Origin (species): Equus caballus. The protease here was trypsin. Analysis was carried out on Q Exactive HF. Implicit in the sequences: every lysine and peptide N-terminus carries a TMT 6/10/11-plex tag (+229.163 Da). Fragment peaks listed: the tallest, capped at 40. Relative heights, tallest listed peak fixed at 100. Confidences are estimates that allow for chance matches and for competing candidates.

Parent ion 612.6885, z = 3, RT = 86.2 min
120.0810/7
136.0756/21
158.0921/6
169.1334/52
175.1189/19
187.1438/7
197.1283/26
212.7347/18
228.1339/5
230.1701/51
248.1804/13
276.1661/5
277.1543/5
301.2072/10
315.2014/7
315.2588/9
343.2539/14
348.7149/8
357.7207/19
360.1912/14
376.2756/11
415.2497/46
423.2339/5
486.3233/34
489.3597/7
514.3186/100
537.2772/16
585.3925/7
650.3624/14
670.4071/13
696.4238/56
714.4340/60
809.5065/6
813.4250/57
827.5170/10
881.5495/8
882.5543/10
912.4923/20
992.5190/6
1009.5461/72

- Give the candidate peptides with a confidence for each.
  ANVVTLPVYLNFTR 99%

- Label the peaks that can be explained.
  F immonium at 120.08 | Y immonium at 136.08 | y1-NH3 at 158.09 | int PV-CO at 169.13 | y1 at 175.12 | int PV at 197.13 | int LN at 228.13 | cleaved tag at 230.17 | y2 at 276.17 | int YL at 277.15 | b1 at 301.21 | int PVY at 360.19 | b2 at 415.25 | y3 at 423.23 | a3 at 486.32 | b3 at 514.32 | y4 at 537.28 | y5 at 650.36 | b5-H2O at 696.42 | b5 at 714.43 | b6-H2O at 809.51 | y6 at 813.43 | b6 at 827.52 | y7 at 912.49 | y8-NH3 at 992.52 | y8 at 1009.55

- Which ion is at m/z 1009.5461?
  Ion: y8. m/z: 1009.5461. Corresponds to the last 8 residues (PVYLNFTR), charge 1+.